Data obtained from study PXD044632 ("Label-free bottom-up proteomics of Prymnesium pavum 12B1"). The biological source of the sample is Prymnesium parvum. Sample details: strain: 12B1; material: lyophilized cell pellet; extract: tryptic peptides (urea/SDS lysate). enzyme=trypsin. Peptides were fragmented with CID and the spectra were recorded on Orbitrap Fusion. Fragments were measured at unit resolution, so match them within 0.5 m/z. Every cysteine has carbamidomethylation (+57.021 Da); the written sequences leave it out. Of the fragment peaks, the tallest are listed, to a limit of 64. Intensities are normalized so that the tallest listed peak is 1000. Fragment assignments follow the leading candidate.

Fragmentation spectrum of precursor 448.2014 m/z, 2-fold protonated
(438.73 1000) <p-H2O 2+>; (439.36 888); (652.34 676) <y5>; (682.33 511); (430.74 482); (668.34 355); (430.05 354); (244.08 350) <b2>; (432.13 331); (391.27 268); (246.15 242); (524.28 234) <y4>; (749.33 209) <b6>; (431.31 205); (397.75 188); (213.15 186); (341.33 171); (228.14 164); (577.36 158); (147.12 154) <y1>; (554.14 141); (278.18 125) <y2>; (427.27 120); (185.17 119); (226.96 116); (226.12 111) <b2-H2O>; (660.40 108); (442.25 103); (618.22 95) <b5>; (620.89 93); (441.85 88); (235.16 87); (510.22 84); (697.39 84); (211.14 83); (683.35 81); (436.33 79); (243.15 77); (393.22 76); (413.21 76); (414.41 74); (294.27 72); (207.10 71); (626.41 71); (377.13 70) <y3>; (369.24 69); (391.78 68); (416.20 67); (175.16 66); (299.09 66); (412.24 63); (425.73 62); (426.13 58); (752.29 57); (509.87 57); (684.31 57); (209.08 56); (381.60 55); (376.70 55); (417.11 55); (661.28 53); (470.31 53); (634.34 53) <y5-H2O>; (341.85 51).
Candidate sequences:
1. DQQM[Oxidation]VMK | strong, 90%
2. DQQMVM[Oxidation]K | very weak, 5%
PTMs: oxidation on M4
Molecular formula: C35H62N10O13S2
Theoretical neutral mass: 894.3939 Da
Error: -6.3 ppm
Bonds covered: 5 of 6
Source protein: Translocon Sec61/SecY plug domain-containing protein (AB1Y20_015890, A0AB34JZ29)
Protein positions: 400-406
Taxon: Prymnesium parvum
Measured neutral mass: 894.388 Da